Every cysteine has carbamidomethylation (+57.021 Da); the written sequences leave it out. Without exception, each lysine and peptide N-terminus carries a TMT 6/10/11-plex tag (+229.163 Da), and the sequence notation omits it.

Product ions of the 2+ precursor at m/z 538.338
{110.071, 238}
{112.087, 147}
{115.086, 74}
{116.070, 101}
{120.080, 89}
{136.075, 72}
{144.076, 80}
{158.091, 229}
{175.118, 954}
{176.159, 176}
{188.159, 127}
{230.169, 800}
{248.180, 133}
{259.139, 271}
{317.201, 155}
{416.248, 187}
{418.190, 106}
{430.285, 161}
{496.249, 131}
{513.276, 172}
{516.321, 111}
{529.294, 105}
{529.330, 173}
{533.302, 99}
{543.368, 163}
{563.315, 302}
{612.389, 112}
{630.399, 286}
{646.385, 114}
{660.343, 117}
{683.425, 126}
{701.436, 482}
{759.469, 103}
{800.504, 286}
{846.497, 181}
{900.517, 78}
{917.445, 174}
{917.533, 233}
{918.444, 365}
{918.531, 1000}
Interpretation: SLLSAVTR (prob. 0.99)
Molecular formula: C44[13C]4H87N12[15N]O14
Calculated mass: 1074.6600 Da
Explained intensity: 52%
Cleavages seen: 7 of 7
Species: Nematostella vectensis
Neutral mass: 1074.661 Da
Order not shown by the fragments: none
Identified fragments:
* 175.118 = y1+
* 533.302 = y5+
* 646.385 = y6+
* 759.469 = y7+
* 317.201 = b1+
* 430.285 = b2+
* 543.368 = b3+
* 630.399 = b4+
* 701.436 = b5+
* 800.504 = b6+
* 158.091 = y1-NH3+
* 259.139 = y2-NH3+
* 612.389 = b4-H2O+
* 683.425 = b5-H2O+
* 529.330 = prec-H2O++
* 112.087 = Imm-R-NH3
* 230.169 = tag ion

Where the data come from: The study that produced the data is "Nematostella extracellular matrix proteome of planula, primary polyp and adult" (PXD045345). Organism: Nematostella vectensis. Peptides were generated by digestion with trypsin. The instrument in this experiment was Q Exactive.